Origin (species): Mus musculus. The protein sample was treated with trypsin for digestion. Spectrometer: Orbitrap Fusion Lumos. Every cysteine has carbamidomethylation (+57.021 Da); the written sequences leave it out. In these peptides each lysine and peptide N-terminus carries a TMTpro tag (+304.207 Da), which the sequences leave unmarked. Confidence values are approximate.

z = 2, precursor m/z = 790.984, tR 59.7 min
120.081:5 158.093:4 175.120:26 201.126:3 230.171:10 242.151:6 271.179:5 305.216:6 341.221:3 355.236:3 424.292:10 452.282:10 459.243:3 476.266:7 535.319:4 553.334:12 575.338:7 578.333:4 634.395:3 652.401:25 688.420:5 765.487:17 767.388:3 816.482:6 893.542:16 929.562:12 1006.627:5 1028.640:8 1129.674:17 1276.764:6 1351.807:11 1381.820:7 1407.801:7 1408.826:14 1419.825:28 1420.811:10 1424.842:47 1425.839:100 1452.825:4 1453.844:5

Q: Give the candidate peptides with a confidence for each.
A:
1) FTVIQLVGMLR (confidence 99%)

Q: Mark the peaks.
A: y(1)+ at 175.120, y(4)+ at 476.266, y(5)+ at 575.338, y(6)+ at 688.420, y(7)+ at 816.482, y(8)+ at 929.562, y(9)+ at 1028.640, y(10)+ at 1129.674, b(1)+ at 452.282, b(2)+ at 553.334, b(3)+ at 652.401, b(4)+ at 765.487, b(5)+ at 893.542, b(6)+ at 1006.627, y(1)-NH3+ at 158.093, y(2)-NH3+ at 271.179, y(4)-NH3+ at 459.243, b(2)-H2O+ at 535.319, b(3)-H2O+ at 634.395, a(1)+ at 424.292, int(TV) at 201.126, int(IQ) at 242.151, int(VIQ) at 341.221, int(IQL) at 355.236, imm(F) at 120.081, tag ion at 305.216

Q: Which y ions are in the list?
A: y1, y4, y5, y6, y7, y8, y9 and y10.

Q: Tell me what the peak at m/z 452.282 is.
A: m/z 452.282 corresponds to b(1)+, i.e. the first residue (F), charge 1+.